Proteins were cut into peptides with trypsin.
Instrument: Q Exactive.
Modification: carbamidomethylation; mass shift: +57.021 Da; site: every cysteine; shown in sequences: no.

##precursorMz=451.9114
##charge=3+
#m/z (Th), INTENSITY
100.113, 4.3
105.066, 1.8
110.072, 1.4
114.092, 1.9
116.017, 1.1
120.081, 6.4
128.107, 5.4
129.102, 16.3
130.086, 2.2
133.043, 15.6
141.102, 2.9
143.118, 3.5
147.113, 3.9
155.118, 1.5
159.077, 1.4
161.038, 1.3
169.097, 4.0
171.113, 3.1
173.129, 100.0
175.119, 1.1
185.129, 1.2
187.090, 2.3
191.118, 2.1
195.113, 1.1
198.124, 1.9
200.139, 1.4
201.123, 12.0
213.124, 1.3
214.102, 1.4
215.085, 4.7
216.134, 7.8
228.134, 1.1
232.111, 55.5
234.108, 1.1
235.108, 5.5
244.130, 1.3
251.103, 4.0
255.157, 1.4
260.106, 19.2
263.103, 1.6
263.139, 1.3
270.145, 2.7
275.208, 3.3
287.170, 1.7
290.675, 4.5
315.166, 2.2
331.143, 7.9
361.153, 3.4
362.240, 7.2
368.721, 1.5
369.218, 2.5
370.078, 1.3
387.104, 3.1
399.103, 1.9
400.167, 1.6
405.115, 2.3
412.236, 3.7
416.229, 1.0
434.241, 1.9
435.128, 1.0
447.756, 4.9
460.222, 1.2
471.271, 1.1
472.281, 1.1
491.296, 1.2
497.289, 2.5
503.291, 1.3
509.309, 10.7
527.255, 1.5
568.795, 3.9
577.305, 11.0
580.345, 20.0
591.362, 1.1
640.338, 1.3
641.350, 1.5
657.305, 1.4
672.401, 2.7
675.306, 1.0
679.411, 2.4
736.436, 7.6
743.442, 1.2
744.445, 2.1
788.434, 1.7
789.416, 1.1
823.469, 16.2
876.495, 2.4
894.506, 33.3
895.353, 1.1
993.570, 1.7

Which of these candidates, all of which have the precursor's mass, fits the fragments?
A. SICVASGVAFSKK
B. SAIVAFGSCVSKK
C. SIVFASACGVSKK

A, peptide SICVASGVAFSKK. Totals of matched b and y ions: 21 for A, 4 for B and 5 for C.

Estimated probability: 99%
Fragment annotation: y1+ (147.113), y2+ (275.208), y3+ (362.240), y4+ (509.309), y4++ (255.157), y5+ (580.345), y5++ (290.675), y6+ (679.411), y7+ (736.436), y7++ (368.721), y8+ (823.469), y8++ (412.236), y9+ (894.506), y9++ (447.756), y10+ (993.570), y10++ (497.289), y11++ (577.305), b2+ (201.123), b3+ (361.153), b4+ (460.222), b7+ (675.306), y1-H2O+ (129.102), y1-NH3+ (130.086), y4-H2O+ (491.296), y9-H2O+ (876.495), y11-NH3++ (568.795), b7-H2O+ (657.305), a2+ (173.129), internal-VA-CO (143.118), internal-AS (159.077), internal-VA (171.113), internal-SK-H2O (198.124), internal-SK (216.134), internal-GVA (228.134), internal-CV-CO (232.111), internal-FS (235.108), internal-SGV (244.130), internal-CV (260.106), internal-VASG (315.166), internal-CVA (331.143), internal-AFSK (434.241), Imm-F (120.081), Imm-C(cam) (133.043)